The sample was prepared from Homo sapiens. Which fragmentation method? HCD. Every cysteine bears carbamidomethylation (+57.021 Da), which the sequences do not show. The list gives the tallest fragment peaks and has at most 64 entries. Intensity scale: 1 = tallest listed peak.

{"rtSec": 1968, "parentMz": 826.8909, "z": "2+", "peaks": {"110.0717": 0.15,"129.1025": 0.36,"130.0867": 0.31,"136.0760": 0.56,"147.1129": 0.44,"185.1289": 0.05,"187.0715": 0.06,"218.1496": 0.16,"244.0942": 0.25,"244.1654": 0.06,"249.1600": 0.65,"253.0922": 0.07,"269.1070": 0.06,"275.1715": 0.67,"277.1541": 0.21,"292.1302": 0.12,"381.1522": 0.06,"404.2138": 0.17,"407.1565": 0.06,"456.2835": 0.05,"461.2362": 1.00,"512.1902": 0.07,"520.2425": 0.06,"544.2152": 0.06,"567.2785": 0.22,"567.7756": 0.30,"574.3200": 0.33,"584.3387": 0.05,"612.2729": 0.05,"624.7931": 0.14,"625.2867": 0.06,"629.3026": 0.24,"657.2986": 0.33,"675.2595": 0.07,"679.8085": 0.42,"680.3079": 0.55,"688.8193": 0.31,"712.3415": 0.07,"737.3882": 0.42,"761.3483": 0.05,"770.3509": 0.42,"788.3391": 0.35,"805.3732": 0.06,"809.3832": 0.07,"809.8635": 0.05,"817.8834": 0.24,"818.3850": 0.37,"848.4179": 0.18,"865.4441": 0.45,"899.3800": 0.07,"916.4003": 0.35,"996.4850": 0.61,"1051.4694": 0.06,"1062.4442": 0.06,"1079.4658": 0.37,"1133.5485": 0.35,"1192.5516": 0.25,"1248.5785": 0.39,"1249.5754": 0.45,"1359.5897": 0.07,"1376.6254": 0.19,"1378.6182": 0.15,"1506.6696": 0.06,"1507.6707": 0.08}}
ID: LYQDHMQYIGEGAK
ID confidence: almost certain
Formula: C73H109N19O23S
Monoisotopic mass: 1651.7664 Da
Intensity explained: 96%
From protein: Protein Wnt-5a (WNT5A, P41221)
Protein positions: 85-98
Organism: Homo sapiens
Observed mass: 1651.767 Da
Explained peaks:
461.2362,y5
275.1715,y3
249.1600,a2
996.4850,y9
136.0760,Y immonium
680.3079,y12-NH3++
1249.5754,b10
865.4441,y8
147.1129,y1
737.3882,y7
770.3509,y13++
679.8085,y12-H2O++
1248.5785,y11
818.3850,p-NH3++
1079.4658,b8
129.1025,y1-H2O
1133.5485,y10
788.3391,b6
916.4003,b7
657.2986,b5
574.3200,y6
688.8193,y12++
130.0867,y1-NH3
567.7756,y10++ isotope
1192.5516,b9
244.0942,int. QD
629.3026,a5
817.8834,p-H2O++
567.2785,y10++
277.1541,b2
1376.6254,y12
848.4179,y8-NH3
404.2138,y4
218.1496,y2
110.0717,H immonium
1378.6182,b11
624.7931,y11++
292.1302,int. YQ
1507.6707,b13 isotope
512.1902,int. QDHM
1359.5897,y12-NH3
899.3800,b7-NH3
253.0922,int. DH
1506.6696,b13
544.2152,int. YQDH
407.1565,int. YQD
187.0715,int. GE
625.2867,b10++
1062.4442,b8-NH3
520.2425,b4
269.1070,int. HM
381.1522,int. QDH
1051.4694,a8
761.3483,y13-H2O++